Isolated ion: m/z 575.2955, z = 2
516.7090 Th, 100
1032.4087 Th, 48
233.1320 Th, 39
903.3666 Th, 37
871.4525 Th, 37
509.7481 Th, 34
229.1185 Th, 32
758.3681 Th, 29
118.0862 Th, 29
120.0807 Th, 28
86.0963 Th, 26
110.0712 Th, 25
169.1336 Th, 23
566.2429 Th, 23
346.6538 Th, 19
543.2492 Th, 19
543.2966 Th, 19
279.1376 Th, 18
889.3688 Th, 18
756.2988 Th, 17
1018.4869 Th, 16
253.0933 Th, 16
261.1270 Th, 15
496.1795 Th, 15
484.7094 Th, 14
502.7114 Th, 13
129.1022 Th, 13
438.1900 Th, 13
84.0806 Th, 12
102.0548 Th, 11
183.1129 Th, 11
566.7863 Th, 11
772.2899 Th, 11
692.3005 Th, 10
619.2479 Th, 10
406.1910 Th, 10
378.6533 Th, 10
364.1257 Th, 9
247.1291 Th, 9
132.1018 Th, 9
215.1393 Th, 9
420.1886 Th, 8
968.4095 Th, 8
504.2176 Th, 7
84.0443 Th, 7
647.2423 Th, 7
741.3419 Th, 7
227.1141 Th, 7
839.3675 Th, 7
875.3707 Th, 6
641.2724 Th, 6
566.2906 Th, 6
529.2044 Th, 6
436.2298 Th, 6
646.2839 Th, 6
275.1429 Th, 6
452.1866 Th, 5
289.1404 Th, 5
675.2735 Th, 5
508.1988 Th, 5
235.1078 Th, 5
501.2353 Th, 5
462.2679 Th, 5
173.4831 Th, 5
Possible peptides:
1. KLDETGNLM(+15.99)I, probability 90%
Molecular formula: C48H84N12O18S | Precursor error: +1.5 ppm | Backbone bonds with an ion: 3 of 9 | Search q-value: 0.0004 | Species: Homo sapiens | Precursor neutral mass: 1148.576 Da | Residues the ladder does not order: K1-N7
Fragment ions:
immonium E-H2O: 84.0443
immonium K-NH3: 84.0806
immonium L/I: 86.0963
immonium E: 102.0548
y1: 132.1018
y2-CH4SO: 215.1393
y2: 279.1376
b8++: 436.2298
b9-NH3++: 501.2353
b9++: 509.7481
precursor-CH4SO++: 543.2966
precursor-H2O++: 566.2906
precursor-NH3++: 566.7863
b7-NH3: 741.3419
b7: 758.3681
b8: 871.4525
b9: 1018.4869
Likely interfering peptide: M(+15.99)LNEHDFEV, 2+, precursor 575.25. Ions: y1 118.0862, y2 247.1291, b2 261.1270, b5 641.2724, y5 646.2839, b6 756.2988, y7 889.3688, b7 903.3666, b8 1032.4087

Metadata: Sample from Homo sapiens. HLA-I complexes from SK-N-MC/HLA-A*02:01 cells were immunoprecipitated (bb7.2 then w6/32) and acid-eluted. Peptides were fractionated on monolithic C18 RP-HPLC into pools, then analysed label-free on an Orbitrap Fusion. The sample: run type: fraction series; strain: SK-N-MC expressing HLA-A*02:01; material: cells; health: Ewing sarcoma; treatment: interferon gamma; dose: 100 IU/mL; time: 24 h; extract: HLA class I peptides (bb7.2 immunoprecipitation); fraction: 1. Data were acquired on peptides that had not been treated with a protease. For these measurements the instrument was Orbitrap Fusion and fragmentation was done by HCD.